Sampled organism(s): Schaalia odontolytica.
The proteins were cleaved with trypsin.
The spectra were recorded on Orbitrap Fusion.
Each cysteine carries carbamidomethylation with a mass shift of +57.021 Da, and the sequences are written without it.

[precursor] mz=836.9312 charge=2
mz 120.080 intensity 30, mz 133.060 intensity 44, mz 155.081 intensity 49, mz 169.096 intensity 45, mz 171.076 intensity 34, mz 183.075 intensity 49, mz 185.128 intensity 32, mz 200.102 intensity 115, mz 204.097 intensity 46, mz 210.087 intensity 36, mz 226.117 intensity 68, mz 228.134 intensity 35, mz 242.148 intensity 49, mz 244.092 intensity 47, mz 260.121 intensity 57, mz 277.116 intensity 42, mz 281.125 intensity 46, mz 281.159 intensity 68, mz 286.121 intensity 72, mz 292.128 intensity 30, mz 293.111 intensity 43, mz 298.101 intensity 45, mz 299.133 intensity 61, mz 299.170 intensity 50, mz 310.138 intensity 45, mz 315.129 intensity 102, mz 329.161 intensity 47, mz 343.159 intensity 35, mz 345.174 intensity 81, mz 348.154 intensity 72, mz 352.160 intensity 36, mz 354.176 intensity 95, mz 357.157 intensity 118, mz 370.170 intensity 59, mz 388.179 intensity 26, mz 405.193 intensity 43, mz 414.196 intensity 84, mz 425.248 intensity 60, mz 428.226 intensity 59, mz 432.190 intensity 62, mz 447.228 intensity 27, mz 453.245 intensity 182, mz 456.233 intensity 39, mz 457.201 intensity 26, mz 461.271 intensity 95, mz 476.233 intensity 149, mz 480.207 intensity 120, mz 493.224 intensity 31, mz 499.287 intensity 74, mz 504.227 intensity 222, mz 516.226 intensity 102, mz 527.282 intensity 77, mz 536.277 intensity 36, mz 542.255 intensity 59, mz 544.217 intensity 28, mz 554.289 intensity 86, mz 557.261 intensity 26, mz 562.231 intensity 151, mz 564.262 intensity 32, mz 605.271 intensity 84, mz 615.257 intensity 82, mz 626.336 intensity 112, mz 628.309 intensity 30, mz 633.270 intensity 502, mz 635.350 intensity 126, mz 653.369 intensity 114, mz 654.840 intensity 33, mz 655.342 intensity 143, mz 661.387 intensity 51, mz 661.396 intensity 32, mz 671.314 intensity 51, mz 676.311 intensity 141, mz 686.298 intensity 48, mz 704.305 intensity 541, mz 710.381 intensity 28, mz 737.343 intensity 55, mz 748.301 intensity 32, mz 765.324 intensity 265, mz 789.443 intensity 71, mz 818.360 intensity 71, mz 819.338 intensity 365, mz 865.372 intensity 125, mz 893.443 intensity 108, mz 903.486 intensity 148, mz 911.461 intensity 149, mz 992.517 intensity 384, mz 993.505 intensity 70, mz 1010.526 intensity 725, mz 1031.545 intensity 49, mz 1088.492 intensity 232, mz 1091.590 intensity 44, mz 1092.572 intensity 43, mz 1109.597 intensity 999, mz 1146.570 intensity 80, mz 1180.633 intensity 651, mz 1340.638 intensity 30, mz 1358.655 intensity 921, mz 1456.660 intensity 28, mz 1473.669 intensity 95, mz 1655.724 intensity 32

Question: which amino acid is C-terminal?
Serine, symbol S.

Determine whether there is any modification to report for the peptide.
No reportable modification.

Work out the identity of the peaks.
155.081 b2, 200.102 int AGA, 226.117 b3, 228.134 int GAV, 242.148 int VAA, 260.121 y3-H2O, 299.170 int AGAV, 354.176 b5, 425.248 a6, 453.245 b6, 493.224 y6, 536.277 b7-H2O, 554.289 b7, 564.262 y7, 635.350 b8-H2O, 653.369 b8, 710.381 b9, 893.443 b11-H2O, 911.461 b11, 992.517 b12-H2O, 993.505 b12-NH3, 1010.526 b12, 1091.590 b13-H2O, 1092.572 b13-NH3, 1109.597 b13, 1180.633 b14

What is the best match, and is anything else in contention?
GPAGAVTVGNSVVAAGSTAS
Probability: 0.98
Runners-up: none